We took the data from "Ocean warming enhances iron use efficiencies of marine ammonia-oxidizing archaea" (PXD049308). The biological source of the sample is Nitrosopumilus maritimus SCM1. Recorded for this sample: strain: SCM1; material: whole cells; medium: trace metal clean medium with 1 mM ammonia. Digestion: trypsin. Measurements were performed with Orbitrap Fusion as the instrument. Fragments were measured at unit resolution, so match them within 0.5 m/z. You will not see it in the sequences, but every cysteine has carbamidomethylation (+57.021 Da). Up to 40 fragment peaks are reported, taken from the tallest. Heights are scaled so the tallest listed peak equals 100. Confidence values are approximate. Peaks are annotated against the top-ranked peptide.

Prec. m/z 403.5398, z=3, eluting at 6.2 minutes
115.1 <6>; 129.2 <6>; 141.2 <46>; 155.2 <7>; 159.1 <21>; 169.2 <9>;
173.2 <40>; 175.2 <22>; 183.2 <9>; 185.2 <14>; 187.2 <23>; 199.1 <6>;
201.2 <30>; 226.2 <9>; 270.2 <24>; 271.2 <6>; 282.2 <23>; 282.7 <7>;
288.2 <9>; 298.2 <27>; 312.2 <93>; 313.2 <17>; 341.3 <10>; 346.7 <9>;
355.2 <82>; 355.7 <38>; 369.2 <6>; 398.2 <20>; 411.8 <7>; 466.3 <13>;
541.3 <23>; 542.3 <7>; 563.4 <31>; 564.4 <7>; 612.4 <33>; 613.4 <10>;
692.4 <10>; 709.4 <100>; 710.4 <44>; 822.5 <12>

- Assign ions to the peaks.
  175.2,y1
312.2,y2
541.3,y4
612.4,y5
709.4,y6
355.2,y6(2+)
822.5,y7
411.8,y7(2+)
187.2,b2
288.2,b3
692.4,y6-NH3
169.2,b2-H2O
270.2,b3-H2O
369.2,b4-H2O
159.1,a2
542.3,y4 M+1
613.4,y5 M+1
710.4,y6 M+1

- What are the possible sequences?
  ADTVIPANDHR
Estimated probability: 99%
Alternatives: none found

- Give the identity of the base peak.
  The ion observed at m/z 709.4 is y6. It represents the last 6 residues (PANDHR), charge 1+.

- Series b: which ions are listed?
  b2 and b3.

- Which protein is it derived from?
  Aldo/keto reductase (Nmar_0514, A9A1Z7), residues 227 to 237.